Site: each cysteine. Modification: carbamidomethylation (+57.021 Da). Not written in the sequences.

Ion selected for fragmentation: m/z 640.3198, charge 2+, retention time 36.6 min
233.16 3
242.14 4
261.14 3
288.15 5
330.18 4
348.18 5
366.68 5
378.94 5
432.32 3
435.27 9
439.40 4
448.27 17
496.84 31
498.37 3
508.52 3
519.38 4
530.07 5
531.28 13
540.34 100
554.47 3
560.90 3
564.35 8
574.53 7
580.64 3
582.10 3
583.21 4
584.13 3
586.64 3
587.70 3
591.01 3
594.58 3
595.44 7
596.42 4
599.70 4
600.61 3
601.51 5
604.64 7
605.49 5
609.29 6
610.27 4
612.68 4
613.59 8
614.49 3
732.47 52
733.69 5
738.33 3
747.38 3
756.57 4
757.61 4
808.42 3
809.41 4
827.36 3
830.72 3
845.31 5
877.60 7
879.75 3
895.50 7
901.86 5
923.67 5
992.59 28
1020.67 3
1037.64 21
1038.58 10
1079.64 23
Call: TVSPYPAEPYR
Estimated probability: 99%
Modifications: none
Chemical formula: C59H86N14O18
Monoisotopic mass: 1278.6245 Da
Error: +0.5 ppm
Explained intensity: 56%
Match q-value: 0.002
Observed mass: 1278.625 Da
Order taken from the database: T1-V2, P6-A7, P9-R11
Peaks accounted for: 288.15: b3, 435.27: y3, 448.27: y7^2, 496.84: y8^2, 531.28: y9-H2O^2 or b5-NH3, 540.34: y9^2, 564.35: y4, 732.47: y6, 827.36: b8-H2O, 895.50: y7, 992.59: y8, 1079.64: y9

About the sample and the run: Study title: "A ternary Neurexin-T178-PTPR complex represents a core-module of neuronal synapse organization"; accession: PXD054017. The study's record names Mus musculus and Rattus norvegicus. Experimental condition: material: brain membrane fraction; treatment: affinity purification with anti-RTN4R; method: Orbitrap Elite, CID top10. The digest was prepared with trypsin. Fragment tolerance: 0.5 m/z.